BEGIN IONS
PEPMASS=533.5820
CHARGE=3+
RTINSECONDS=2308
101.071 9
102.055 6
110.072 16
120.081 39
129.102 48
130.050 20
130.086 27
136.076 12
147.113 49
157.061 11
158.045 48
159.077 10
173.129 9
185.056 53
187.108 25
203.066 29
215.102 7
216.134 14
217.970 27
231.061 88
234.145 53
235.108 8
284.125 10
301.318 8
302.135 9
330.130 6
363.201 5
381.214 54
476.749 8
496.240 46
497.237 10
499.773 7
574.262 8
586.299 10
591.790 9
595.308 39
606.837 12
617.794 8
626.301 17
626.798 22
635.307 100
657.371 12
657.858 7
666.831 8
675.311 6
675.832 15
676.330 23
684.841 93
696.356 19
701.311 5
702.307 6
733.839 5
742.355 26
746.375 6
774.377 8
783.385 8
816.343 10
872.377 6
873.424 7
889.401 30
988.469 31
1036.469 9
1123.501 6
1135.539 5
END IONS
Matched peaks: y1 +K 147.113; y2 +S 234.145; y3 +F 381.214; y4 +D 496.240; y5 +V 595.308; y6 +T 696.356; y7 +S 783.385; y10(2+) +REN 591.790; y11(2+) +S 635.307; y12(2+) +V 684.841; y13(2+) +D 742.355; b2 +N[Deamidated]D 231.061; b3 +V 330.130; b6 +SRE 702.307; b7 +N 816.343; y1-H2O 129.102; y1-NH3 130.086; y2-H2O 216.134; y3-H2O 363.201; y11-H2O(2+) 626.301; y11-NH3(2+) 626.798; y12-H2O(2+) 675.832; y12-NH3(2+) 676.330; y13-NH3(2+) 733.839; a2 203.066; a3 302.135; internal VS 187.108; internal DV 215.102; internal FS 235.108; Imm-E 102.055; Imm-F 120.081
Proposed peptide: N[Deamidated]DVSRENSTVDFSK [0.99]
Elemental formula: C65H103N19O28 | Calculated monoisotopic mass: 1597.7220 Da | Explained intensity: 67% | Backbone bonds with an ion: 12 of 13 | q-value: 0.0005 | Protein's organism: Mus musculus | Residues the ladder does not order: R5-E6

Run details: Biological source: Mus musculus. Sample conditions: strain: C57BL/10J; extract: SDS lysate, MED FASP LysC and trypsin digest. Digestion of the proteins employed trypsin. Which instrument and fragmentation? Q Exactive HF and HCD.